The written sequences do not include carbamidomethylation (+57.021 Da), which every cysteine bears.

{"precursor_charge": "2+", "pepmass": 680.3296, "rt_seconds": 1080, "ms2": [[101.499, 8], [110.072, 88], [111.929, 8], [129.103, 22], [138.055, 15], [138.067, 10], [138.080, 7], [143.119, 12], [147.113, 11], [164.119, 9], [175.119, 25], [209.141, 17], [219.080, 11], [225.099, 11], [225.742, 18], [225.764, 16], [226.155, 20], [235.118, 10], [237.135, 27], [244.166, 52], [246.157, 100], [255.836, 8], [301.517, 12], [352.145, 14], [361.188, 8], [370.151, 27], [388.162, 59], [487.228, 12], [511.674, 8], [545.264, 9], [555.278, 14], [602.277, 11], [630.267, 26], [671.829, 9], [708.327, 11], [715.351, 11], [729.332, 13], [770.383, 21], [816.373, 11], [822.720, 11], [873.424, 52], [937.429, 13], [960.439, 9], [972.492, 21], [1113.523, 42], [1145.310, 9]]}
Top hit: YSHVGTGNYHPK, confident
Modified residues: none | Theoretical neutral mass: 1358.6367 Da | Backbone bonds with an ion: 7 of 11 | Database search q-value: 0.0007 | From protein: Polyphosphate kinase (ppk, A0ABY6I7N9) | Observed mass: 1358.645 Da | Residues whose order the peaks leave open: Y1-S2, G5-T6, G7-N8, Y9-H10
Identified fragments:
- 110.072: imm H
- 129.103: y_1-H2O
- 147.113: y_1
- 226.155: y_2-H2O
- 244.166: y_2
- 370.151: b_3-H2O
- 388.162: b_3
- 487.228: b_4
- 555.278: y_10^2
- 715.351: y_6
- 816.373: b_8
- 873.424: y_8
- 972.492: y_9

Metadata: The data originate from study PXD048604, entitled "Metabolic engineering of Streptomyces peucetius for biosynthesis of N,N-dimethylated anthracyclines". Sample species: Streptomyces peucetius subsp. caesius. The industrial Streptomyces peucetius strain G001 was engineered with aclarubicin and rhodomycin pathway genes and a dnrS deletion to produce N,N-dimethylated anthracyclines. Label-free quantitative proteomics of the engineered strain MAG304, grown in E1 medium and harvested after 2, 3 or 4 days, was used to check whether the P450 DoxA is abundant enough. The digest was prepared with trypsin. Precursors were fragmented using HCD; instrument: Q Exactive HF.